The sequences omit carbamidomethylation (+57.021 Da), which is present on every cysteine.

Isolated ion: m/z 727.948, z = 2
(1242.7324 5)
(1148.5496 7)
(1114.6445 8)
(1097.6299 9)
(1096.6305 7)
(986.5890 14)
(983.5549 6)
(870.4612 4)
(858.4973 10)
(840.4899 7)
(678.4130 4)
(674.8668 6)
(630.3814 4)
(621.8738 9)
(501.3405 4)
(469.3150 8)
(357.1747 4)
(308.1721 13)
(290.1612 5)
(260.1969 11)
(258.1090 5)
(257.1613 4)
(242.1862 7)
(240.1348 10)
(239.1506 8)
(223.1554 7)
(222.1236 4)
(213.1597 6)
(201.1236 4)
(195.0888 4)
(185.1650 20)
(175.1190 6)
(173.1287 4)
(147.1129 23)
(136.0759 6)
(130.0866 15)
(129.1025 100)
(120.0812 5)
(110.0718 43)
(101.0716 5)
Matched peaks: 147.11: y1 +K; 260.20: y2 +I; 501.34: y4 +QL; 630.38: y5 +E; 858.50: y7 +EV; 986.59: y8 +K; 1114.64: y9 +Q; 1242.73: y10 +K; 621.87: y10++; 678.41: y11++ +L; 213.16: b2 +VL; 469.32: b4 +KQ; 129.10: y1-H2O; 130.09: y1-NH3; 242.19: y2-H2O; 840.49: y7-H2O; 1096.63: y9-H2O; 1097.63: y9-NH3; 185.17: a2; 357.17: internal VEQ; 101.07: imm Q
Peptide matches: {"VLKQKEVEQLIK": "99%"}
Chemical formula: C66H119N17O19 | Share of listed intensity explained: 65% | From protein: Proteasome subunit alpha type-4 (PSMA4, P25789) | Residues: 227-238 | Protein's organism: Homo sapiens | Neutral mass: 1453.881 Da | Residues the ladder does not order: E6-V7, Q9-L10

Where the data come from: Sample source (organism): Homo sapiens. The sample: material: peripheral blood mononuclear cells; treatment: inflammatory stimulation; extract: cytoplasmic protein fraction; method: Q Exactive, shotgun LC-MS/MS. enzyme=trypsin. Ion dissociation was performed by HCD.